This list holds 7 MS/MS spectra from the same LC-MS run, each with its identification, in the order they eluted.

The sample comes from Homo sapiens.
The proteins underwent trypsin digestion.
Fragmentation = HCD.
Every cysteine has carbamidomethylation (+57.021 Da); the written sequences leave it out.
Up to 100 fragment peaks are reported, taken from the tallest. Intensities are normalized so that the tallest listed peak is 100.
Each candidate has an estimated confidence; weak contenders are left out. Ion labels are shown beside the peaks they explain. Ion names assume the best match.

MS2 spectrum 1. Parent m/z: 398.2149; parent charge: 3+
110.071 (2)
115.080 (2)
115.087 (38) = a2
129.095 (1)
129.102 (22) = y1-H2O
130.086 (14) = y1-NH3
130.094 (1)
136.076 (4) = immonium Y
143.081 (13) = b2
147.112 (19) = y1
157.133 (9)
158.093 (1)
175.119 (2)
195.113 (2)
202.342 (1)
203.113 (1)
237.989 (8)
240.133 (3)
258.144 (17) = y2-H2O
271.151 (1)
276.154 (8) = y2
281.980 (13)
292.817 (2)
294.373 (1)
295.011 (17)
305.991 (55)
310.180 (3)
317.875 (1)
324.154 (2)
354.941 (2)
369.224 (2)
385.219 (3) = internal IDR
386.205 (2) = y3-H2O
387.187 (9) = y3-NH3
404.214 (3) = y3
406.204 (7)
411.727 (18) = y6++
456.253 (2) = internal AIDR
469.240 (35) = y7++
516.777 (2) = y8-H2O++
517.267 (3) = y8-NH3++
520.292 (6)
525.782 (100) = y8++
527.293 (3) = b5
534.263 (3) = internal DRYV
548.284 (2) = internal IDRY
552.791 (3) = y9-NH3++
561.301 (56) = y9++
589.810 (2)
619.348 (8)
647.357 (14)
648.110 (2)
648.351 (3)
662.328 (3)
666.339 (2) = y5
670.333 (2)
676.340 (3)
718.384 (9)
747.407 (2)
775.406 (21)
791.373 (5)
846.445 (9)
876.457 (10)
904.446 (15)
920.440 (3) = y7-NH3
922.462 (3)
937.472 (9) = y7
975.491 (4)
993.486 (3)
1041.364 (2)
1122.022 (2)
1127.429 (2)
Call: AAIDRYVQEK
Match probability: 0.99
Formula: C52H85N15O17; Monoisotopic mass: 1191.6248 Da; Cleavages seen: 8 of 9; Protein's organism: Homo sapiens; Precursor neutral mass: 1191.623 Da

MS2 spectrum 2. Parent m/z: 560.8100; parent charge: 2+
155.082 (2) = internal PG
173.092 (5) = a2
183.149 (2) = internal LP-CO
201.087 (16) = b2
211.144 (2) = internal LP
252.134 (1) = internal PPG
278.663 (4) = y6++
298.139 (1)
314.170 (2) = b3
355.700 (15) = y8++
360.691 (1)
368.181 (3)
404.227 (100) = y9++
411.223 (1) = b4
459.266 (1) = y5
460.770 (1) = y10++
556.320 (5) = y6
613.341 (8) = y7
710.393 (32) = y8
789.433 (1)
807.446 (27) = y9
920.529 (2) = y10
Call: AELPPGPGAVGR
Match probability: 0.99
Formula: C49H81N15O15; Monoisotopic mass: 1119.6037 Da; Cleavages seen: 6 of 11; Protein's organism: Homo sapiens; Precursor neutral mass: 1119.605 Da

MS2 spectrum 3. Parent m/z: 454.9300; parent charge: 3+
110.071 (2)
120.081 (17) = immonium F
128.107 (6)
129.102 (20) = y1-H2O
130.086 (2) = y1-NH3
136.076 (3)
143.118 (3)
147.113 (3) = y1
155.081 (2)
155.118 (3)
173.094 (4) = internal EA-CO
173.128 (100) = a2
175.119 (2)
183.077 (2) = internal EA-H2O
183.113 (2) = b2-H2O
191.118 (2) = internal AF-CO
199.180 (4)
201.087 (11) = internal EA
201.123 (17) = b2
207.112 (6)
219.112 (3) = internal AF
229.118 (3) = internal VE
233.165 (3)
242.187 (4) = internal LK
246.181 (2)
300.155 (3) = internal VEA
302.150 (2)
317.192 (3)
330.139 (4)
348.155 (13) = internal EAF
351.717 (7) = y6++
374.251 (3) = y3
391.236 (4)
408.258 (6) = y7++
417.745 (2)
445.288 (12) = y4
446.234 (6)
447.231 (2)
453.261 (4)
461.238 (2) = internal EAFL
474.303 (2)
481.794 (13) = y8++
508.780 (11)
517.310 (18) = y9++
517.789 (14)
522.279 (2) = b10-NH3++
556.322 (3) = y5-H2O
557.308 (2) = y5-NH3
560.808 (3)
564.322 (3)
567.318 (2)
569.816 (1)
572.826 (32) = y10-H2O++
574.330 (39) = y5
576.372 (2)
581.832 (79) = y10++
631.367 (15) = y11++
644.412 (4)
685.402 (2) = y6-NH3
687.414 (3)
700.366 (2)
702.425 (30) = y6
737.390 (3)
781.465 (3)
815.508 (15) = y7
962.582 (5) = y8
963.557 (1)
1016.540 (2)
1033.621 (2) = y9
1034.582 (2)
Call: TVEAFLKEAARK
Match probability: 0.99
Formula: C61H103N17O18; Monoisotopic mass: 1361.7667 Da; Cleavages seen: 10 of 11; Protein's organism: Homo sapiens; Precursor neutral mass: 1361.768 Da

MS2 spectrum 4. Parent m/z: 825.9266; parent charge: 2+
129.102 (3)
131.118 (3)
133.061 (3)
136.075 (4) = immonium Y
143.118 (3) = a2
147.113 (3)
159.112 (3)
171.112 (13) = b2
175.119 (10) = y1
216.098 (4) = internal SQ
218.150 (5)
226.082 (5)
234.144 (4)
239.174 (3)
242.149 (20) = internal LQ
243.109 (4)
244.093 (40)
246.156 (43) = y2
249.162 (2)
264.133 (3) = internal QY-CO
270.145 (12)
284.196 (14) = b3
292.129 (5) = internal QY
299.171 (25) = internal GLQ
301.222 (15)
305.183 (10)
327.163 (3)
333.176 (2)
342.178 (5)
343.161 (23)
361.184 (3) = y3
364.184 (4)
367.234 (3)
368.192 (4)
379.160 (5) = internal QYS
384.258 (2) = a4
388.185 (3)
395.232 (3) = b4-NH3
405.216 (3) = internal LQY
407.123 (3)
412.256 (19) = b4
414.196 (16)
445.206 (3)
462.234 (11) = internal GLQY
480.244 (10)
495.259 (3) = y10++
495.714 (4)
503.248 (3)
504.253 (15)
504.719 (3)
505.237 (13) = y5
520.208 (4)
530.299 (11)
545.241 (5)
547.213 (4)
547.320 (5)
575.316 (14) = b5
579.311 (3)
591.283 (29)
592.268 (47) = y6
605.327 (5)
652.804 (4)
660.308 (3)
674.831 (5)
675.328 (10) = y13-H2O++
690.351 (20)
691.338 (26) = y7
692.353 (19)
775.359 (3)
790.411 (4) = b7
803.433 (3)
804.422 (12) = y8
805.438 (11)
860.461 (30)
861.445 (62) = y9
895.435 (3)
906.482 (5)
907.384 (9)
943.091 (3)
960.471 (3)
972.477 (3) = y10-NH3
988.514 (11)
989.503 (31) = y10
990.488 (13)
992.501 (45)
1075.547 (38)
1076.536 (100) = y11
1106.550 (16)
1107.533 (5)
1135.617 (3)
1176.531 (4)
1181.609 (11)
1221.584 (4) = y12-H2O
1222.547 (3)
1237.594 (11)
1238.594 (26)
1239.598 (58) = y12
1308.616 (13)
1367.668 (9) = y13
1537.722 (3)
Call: LGLQYSQGLVSGSN[Deamidated]AR
Match probability: 0.99
Formula: C70H115N21O25; Monoisotopic mass: 1649.8373 Da; Cleavages seen: 13 of 15; Protein's organism: Homo sapiens; Precursor neutral mass: 1649.839 Da

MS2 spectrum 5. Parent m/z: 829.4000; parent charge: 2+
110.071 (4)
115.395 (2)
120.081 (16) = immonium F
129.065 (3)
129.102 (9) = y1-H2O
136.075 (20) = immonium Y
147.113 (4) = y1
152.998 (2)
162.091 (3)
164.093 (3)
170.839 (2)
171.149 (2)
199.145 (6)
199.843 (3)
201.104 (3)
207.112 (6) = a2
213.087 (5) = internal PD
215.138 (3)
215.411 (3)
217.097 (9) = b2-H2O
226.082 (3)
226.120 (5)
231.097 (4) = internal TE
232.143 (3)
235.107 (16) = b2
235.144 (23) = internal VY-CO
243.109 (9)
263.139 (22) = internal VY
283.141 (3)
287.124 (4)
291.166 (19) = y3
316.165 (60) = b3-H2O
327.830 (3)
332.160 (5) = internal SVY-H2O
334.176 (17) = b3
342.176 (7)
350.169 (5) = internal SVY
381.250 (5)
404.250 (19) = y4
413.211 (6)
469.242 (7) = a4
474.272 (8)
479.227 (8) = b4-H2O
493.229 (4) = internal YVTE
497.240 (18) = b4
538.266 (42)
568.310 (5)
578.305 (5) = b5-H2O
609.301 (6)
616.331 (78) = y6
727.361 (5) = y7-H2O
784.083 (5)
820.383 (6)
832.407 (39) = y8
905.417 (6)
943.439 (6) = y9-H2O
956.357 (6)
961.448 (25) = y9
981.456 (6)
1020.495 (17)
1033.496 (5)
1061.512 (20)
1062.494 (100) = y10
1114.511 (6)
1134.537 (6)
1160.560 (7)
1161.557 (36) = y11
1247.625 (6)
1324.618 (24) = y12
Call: FSVYVTESQ[Deamidated]PDLSGK
Match probability: 0.99
Formula: C74H112N16O27; Monoisotopic mass: 1656.7883 Da; Cleavages seen: 10 of 14; Protein's organism: Homo sapiens; Precursor neutral mass: 1656.785 Da

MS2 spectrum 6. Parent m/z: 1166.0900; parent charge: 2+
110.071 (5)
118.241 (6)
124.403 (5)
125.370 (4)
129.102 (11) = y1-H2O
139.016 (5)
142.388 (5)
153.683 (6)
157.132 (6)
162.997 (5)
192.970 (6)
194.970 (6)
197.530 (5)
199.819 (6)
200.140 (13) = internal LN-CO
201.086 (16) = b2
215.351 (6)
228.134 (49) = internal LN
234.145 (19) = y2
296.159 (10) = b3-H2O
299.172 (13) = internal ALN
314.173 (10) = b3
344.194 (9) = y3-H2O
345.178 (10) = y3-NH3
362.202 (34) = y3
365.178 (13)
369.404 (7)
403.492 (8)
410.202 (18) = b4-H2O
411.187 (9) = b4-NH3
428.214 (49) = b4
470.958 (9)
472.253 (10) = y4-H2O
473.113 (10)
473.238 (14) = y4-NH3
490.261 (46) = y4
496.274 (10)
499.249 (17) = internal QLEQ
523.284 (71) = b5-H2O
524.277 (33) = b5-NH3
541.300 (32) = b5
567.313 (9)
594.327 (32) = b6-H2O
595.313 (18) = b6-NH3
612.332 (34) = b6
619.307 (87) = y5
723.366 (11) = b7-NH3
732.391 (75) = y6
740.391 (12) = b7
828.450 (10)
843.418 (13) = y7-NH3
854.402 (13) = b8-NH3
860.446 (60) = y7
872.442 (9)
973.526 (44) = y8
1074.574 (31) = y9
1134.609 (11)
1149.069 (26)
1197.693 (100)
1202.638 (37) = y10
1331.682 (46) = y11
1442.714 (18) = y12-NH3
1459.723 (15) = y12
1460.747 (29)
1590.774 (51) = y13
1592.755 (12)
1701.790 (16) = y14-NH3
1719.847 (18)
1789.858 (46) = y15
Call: EALNLAQMQEQTLQLEQQSK at M+1
Match probability: 0.90
Formula: C97H164N28O36S; Monoisotopic mass: 2329.1584 Da; Cleavages seen: 17 of 19; Protein's organism: Homo sapiens; Precursor neutral mass: 2330.165 Da (M+1 peak)

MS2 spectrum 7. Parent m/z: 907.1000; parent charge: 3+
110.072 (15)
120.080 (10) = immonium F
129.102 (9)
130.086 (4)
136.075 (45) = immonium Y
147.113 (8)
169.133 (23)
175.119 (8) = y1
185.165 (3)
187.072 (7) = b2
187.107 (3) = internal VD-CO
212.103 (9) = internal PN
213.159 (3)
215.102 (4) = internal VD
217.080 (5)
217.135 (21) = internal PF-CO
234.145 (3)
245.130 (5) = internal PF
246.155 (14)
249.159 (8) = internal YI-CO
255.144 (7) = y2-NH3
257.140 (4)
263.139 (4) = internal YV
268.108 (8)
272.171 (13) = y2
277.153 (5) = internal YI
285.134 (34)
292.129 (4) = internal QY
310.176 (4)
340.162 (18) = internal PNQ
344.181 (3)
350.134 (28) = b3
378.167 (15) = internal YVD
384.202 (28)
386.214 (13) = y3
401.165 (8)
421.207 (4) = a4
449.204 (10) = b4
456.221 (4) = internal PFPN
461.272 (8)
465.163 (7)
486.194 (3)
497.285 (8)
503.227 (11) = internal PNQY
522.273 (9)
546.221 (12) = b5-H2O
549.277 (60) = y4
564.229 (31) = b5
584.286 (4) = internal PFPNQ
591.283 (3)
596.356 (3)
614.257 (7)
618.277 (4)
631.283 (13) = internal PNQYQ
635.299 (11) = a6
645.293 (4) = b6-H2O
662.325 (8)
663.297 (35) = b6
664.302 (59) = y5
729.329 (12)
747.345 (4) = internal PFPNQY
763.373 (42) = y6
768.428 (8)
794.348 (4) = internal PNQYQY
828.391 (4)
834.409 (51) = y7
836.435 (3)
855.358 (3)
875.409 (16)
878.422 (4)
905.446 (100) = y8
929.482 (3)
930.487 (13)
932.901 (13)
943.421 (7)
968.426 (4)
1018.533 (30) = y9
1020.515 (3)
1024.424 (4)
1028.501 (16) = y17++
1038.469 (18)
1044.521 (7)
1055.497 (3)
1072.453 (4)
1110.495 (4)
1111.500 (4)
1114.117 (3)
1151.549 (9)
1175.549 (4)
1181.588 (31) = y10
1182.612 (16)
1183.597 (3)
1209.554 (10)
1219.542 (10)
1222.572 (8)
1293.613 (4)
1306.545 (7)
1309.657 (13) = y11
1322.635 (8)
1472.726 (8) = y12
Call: GEYVDVPFPNQYQYIAAVDYNPR at M+1
Match probability: 0.90
Formula: C126H176N30O38; Monoisotopic mass: 2717.2762 Da; Cleavages seen: 17 of 22; Protein's organism: Homo sapiens; Precursor neutral mass: 2718.278 Da (M+1 peak)